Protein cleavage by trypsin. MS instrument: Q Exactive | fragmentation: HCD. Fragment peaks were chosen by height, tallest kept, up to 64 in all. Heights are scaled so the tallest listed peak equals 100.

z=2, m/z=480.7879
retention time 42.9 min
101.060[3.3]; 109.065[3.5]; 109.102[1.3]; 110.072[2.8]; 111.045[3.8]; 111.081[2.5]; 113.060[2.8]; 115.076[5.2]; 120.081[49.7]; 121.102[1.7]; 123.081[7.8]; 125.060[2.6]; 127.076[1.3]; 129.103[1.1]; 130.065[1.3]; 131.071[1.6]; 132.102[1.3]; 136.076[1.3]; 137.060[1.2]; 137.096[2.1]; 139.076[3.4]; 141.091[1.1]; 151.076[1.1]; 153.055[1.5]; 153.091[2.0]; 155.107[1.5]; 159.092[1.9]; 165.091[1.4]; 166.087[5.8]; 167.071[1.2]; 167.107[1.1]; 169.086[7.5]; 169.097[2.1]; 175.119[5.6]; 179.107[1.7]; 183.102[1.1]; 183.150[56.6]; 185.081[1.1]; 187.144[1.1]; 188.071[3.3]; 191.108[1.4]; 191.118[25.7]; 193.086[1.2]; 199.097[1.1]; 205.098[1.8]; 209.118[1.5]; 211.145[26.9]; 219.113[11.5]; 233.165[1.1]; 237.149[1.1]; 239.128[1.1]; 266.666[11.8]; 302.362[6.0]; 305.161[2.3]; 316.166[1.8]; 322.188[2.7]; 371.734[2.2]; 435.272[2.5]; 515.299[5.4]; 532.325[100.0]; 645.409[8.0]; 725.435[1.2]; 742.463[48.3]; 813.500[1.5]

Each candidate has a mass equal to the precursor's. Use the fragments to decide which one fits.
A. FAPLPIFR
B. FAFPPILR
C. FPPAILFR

Option A, FAPLPIFR.

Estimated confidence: 99%
Assignments: y4+ at 532.33 | PL-CO internal at 183.15 | immonium F at 120.08 | y6+ at 742.46 | PL internal at 211.15 | a2+ at 191.12 | y4++ at 266.67 | b2+ at 219.11 | y5+ at 645.41 | y1+ at 175.12 | y4-NH3+ at 515.30 | y2+ at 322.19 | y3+ at 435.27 | y2-NH3+ at 305.16 | y6++ at 371.73 | AP internal at 169.10 | b3+ at 316.17 | y7+ at 813.50 | y6-NH3+ at 725.44